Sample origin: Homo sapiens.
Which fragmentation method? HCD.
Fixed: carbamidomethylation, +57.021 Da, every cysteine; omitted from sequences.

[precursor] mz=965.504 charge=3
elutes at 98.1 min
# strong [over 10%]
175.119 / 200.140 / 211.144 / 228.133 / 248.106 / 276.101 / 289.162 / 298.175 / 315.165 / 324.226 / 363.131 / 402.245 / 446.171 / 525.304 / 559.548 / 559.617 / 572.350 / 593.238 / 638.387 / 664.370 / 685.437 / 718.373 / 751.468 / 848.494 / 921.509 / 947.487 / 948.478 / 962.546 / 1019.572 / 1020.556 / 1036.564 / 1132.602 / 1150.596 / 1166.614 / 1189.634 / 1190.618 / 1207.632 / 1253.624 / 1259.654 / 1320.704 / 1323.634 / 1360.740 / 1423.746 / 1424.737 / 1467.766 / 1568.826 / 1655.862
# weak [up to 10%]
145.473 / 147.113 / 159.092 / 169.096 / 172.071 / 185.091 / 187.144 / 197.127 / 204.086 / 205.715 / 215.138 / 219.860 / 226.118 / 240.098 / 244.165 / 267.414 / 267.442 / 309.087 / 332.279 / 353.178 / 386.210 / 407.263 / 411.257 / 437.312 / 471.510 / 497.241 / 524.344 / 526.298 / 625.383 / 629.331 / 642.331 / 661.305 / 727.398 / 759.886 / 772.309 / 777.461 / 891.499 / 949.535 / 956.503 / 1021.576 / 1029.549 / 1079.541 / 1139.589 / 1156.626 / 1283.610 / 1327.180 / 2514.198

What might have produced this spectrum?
{"CDIPPRGLKMASTFIGNSTAIQELFK": "confident, 99%"}

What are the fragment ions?
* 147.11 = y1
* 407.26 = y3
* 664.37 = y5
* 777.46 = y6
* 848.49 = y7
* 949.54 = y8
* 1036.56 = y9
* 1150.60 = y10
* 1207.63 = y11
* 1320.70 = y12
* 1467.77 = y13
* 1568.83 = y14
* 1655.86 = y15
* 1156.63 = y21^2+
* 1132.60 = y10-18
* 1189.63 = y11-18
* 1190.62 = y11-17

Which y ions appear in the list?
y1, y3, y5, y6, y7, y8, y9, y10, y11, y12, y13, y14, y15 and y21.

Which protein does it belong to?
Tubulin beta-6 chain (TUBB6, Q9BUF5), residues 354 to 379.

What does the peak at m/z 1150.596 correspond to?
At m/z 1150.596 the ion is y10, which denotes the last 10 residues (NSTAIQELFK), charge 1+.